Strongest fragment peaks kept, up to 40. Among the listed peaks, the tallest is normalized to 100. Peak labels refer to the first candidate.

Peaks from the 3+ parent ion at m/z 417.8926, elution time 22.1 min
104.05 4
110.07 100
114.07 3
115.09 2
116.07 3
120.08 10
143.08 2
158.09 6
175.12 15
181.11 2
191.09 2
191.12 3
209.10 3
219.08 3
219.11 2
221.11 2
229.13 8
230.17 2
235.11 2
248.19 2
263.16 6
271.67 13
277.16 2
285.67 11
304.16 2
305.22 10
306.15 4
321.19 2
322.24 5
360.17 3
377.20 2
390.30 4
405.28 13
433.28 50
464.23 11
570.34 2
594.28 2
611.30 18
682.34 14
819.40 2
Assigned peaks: y1 +R 175.12; y3 +MA 377.20; y4 +S 464.23; y5 +F 611.30; y6 +A 682.34; y7 +H 819.40; b1 +[+304.2071]-Q 433.28; b2 +H 570.34; b2++ 285.67; b3++ +A 321.19; y1-NH3 158.09; y2-NH3 229.13; y3-NH3 360.17; y5-NH3 594.28; b2-NH3++ 277.16; a1 405.28; internal HA-CO 181.11; internal SM-CO 191.09; internal HA 209.10; internal SM 219.08; internal FS 235.11; internal AFS 306.15; imm. M 104.05; imm. H 110.07; imm. F 120.08; whole tag 305.22
Interpretation: [+304.2071]-QHAFSMAR (99%)
Elemental formula: C48[13C]7H87N15[15N]2O14S
Monoisotopic mass: 1250.6515 Da
Mass error: +3.6 ppm
Backbone bonds with an ion: 6 of 7
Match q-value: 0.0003
Species: Mus musculus
Neutral mass: 1250.656 Da

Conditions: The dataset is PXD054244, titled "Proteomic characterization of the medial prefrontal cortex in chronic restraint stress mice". Material from Mus musculus was analysed. Enzymatic digestion was performed using trypsin. MS instrument: Orbitrap Fusion Lumos.